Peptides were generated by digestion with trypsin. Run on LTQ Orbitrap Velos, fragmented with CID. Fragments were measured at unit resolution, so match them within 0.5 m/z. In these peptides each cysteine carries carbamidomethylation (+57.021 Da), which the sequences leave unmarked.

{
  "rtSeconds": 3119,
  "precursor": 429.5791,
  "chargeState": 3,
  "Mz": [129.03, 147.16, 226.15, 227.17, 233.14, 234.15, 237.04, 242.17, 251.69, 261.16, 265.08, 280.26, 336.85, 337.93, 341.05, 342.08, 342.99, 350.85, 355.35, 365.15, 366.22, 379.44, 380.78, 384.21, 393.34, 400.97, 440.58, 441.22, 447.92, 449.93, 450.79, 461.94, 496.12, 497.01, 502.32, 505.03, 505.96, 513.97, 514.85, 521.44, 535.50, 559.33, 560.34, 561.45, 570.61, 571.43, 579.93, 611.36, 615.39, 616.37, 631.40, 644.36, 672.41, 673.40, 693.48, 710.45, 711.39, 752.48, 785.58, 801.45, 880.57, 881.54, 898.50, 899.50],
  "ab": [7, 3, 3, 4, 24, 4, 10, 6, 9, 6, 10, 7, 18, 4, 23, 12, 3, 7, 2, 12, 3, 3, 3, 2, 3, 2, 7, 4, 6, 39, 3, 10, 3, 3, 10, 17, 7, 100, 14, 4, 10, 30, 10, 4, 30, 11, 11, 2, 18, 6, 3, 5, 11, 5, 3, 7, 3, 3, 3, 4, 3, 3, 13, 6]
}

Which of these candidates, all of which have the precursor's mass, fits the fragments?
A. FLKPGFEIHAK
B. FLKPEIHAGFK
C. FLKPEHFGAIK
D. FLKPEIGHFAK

D = FLKPEIGHFAK.

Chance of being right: 99%
Fragment matches:
y1	147.16
a2	233.14
y4 2+	251.69
b2	261.16
y5 2+	280.26
y6 2+	336.85
y3	365.15
y3 iso1	366.22
b7 2+	393.34
y8 2+	449.93
b8 2+	461.94
y4	502.32
y9-H2O 2+	505.03
y9 2+	513.97
b9 2+	535.50
y5	559.33
y5 iso1	560.34
y10 2+	570.61
b5	615.39
b5 iso1	616.37
y6	672.41
y6 iso1	673.40
b6-H2O	710.45
b7	785.58
y7	801.45
y8	898.50
y8 iso1	899.50